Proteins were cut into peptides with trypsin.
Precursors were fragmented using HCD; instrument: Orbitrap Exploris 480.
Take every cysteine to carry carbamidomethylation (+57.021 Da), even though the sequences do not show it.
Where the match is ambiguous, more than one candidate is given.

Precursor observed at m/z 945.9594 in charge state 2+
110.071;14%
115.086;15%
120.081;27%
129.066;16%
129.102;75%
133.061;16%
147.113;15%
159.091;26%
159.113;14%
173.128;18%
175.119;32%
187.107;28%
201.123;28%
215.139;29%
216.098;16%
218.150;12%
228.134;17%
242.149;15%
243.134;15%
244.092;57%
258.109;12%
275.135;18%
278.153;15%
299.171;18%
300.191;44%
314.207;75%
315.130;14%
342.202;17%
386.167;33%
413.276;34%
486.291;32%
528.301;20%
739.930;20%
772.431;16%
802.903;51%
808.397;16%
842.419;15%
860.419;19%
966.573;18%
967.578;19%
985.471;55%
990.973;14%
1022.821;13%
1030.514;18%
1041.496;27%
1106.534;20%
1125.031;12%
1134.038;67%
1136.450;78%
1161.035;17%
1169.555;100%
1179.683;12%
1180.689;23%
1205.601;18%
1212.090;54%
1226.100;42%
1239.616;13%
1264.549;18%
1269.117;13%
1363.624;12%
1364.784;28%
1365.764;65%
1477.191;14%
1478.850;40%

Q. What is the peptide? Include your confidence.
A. SVLLDVKPWDDETDMK, 99%

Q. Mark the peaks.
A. y1+ (147.113), y2+ (278.153), y9+ (1136.450), y10+ (1264.549), y11+ (1363.624), b2+ (187.107), b3+ (300.191), b4+ (413.276), b5+ (528.301), y1-H2O+ (129.102), a2+ (159.113), imm(W) (159.091)

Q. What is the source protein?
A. Translation elongation factor EF1B beta/delta subunit guanine nucleotide exchange domain-containing protein (HID58_089289, A0ABQ7Y135, Brassica napus), residues 872 to 887; it is shared, with other genes numbering 12.